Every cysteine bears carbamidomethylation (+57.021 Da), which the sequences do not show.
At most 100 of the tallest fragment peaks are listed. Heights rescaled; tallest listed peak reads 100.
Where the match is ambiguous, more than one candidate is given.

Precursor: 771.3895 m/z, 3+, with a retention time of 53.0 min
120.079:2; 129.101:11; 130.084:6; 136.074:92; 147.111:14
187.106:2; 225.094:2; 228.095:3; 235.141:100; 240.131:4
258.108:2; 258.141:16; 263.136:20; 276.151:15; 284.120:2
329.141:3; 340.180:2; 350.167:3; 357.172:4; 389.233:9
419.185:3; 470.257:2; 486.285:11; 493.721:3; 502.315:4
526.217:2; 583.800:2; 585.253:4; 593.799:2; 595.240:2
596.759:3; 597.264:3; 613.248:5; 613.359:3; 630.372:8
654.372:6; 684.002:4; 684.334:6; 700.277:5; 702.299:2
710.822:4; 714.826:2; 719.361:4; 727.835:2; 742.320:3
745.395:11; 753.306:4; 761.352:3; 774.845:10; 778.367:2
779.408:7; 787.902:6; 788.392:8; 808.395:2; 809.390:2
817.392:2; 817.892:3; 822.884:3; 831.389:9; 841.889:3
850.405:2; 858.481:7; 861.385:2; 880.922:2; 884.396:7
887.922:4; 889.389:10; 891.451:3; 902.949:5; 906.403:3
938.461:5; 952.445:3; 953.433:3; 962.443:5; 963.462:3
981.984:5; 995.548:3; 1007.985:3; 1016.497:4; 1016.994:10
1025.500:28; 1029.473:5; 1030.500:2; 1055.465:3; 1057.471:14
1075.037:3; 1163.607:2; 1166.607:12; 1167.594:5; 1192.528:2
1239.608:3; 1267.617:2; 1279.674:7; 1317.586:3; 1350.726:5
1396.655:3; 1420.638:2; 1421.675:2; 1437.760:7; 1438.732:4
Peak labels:
a2: 235.141
Y immonium: 136.074
y19 2+: 1025.500
b2: 263.136
y2-H2O: 258.141
y2: 276.151
y1: 147.111
y10: 1166.607
y6: 745.395
y1-H2O: 129.101
y19-NH3 2+: 1016.994
y3: 389.233
y5: 630.372
y14-NH3 2+: 779.408
y7: 858.481
y13: 1437.760
y11: 1279.674
y1-NH3: 130.084
y19 3+ isotope: 684.334
y14 2+: 787.902
y16 2+: 902.949
y18 2+: 981.984
y17 2+: 938.461
y12: 1350.726
b18 2+: 962.443
y4: 502.315
y19-H2O 2+: 1016.497
y19 3+: 684.002
int IDQ: 357.172
y20 2+: 1075.037
b18-H2O 2+: 953.433
b3: 350.167
b13: 1317.586
y8: 995.548
b16 2+: 841.889
b4-H2O: 419.185
b14 2+: 727.835
int VS: 187.106
int HS: 225.094
y10 2+: 583.800
int IDQL: 470.257
Potential peptides:
- YVSSATEHSAIGNHIDQLIEK - 99%
Elemental formula: C100H158N28O35; Theoretical neutral mass: 2311.1444 Da; Share of listed intensity explained: 68%; Cleavages seen: 18 of 20

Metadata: Organism(s): Arabidopsis thaliana. Digestion of the proteins employed trypsin. Spectra were acquired by HCD fragmentation; the instrument was Orbitrap Exploris 480.